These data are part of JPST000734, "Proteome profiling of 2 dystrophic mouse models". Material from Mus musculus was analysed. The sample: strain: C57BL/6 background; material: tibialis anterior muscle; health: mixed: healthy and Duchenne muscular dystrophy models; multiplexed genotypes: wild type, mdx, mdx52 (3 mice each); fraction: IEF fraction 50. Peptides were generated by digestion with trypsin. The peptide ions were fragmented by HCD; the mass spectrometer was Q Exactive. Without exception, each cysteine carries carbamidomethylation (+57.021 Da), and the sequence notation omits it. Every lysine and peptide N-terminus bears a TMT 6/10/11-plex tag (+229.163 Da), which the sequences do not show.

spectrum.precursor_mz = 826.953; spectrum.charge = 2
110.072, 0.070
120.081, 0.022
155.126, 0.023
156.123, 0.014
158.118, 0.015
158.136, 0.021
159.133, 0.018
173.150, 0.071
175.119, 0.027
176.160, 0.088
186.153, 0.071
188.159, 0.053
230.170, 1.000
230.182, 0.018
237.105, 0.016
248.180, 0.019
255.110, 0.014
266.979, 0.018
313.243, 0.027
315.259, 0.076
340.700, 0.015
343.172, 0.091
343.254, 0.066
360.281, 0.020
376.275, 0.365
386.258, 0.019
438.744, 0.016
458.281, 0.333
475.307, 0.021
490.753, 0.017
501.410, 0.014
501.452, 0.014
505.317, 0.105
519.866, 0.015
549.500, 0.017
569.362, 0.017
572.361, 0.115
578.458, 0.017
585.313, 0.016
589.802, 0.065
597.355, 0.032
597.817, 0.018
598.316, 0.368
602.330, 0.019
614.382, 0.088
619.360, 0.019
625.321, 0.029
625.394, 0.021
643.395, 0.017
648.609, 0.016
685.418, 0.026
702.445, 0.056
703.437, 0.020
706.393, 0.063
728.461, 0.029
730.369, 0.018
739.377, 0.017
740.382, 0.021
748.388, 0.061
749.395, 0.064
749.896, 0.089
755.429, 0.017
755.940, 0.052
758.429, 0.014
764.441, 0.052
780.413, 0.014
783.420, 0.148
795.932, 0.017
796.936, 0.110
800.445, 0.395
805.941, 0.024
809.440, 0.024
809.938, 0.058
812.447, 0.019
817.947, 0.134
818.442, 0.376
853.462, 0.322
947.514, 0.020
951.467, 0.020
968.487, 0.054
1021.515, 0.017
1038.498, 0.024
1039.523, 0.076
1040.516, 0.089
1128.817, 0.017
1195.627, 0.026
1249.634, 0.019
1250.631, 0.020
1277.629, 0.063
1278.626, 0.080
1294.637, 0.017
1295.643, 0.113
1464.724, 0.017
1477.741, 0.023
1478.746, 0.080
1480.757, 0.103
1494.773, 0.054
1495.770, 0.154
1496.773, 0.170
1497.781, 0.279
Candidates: {"IDRADFSNEK": "firm, 99%"}
Mods: only the fixed ones
Share of listed intensity explained: 61%
From protein: Acylphosphatase-2 (Acyp2, P56375)
Position in protein: 83-92
Organism: Mus musculus
Order not fixed by the main ion series: none
Assigned peaks:
y1+: 376.275
y2+: 505.317
y3+: 619.360
y4+: 706.393
y5+: 853.462
y6+: 968.487
y7+: 1039.523
y8+: 1195.627
y8++: 598.316
b1+: 343.254
b2+: 458.281
b3+: 614.382
b4+: 685.418
b5+: 800.445
b6+: 947.514
b9+: 1277.629
y3-NH3+: 602.330
y6-NH3+: 951.467
y7-H2O+: 1021.515
y8-NH3++: 589.802
b3-NH3+: 597.355
b5-NH3+: 783.420
a1+: 315.259
a9+: 1249.634
precursor-H2O++: 817.947
precursor-NH3++: 818.442
internal-DRA: 343.172
F immonium: 120.081
cleaved tag: 230.170
a9+ 13C: 1250.631
b9+ 13C: 1278.626